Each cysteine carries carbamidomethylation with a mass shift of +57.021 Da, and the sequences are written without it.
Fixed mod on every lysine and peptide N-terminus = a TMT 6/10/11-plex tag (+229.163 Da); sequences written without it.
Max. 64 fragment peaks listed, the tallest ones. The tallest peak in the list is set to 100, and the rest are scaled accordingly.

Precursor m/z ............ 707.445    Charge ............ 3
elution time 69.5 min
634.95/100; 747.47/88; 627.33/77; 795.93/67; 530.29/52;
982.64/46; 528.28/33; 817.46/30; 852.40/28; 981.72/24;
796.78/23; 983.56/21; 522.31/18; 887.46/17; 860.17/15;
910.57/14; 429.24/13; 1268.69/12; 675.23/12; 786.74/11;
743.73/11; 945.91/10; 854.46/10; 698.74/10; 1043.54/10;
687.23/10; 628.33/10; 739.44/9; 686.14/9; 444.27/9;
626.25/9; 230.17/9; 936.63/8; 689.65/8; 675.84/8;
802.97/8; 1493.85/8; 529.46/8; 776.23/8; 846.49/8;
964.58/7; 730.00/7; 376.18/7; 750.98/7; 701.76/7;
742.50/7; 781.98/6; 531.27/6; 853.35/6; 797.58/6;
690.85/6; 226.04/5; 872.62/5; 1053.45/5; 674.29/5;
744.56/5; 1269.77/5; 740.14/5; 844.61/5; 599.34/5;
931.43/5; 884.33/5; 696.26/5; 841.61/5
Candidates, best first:
  AGAVVPQPGAGVKPGK: high, 99%
Chemical formula: C88[13C]12H169N22[15N]3O24; Theoretical neutral mass: 2119.3086 Da; Intensity explained: 61%; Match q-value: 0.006; From protein: Elastin (ELN, P15502); Position in protein: 125-140; Organism: Homo sapiens; Measured neutral mass: 2119.313 Da; Specificity: one end was not made by the enzyme
Explained peaks: 376.18 is y1 | 429.24 is b3 | 444.27 is y4 2+ | 522.31 is y6 2+ | 528.28 is b4 | 529.46 is b4 isotope | 530.29 is y3 | 531.27 is y3 isotope | 599.34 is a5 | 627.33 is b5 | 628.33 is b5 isotope | 634.95 is y9 2+ | 698.74 is y10 2+ | 747.47 is y11 2+ | 795.93 is b13 2+ | 844.61 is b14 2+ | 846.49 is y13 2+ | 852.40 is b7 | 853.35 is b7 isotope | 887.46 is y4 | 910.57 is y15 2+ | 931.43 is b8-H2O | 1043.54 is y6 | 1268.69 is y9 | 1269.77 is y9 isotope | 1493.85 is y11

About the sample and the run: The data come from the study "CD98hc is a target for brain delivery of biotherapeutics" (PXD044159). Sample: Homo sapiens. Peptides were generated by digestion with trypsin. Instrument = Orbitrap Fusion; fragmentation = CID. Fragment m/z values are accurate only to about 0.5.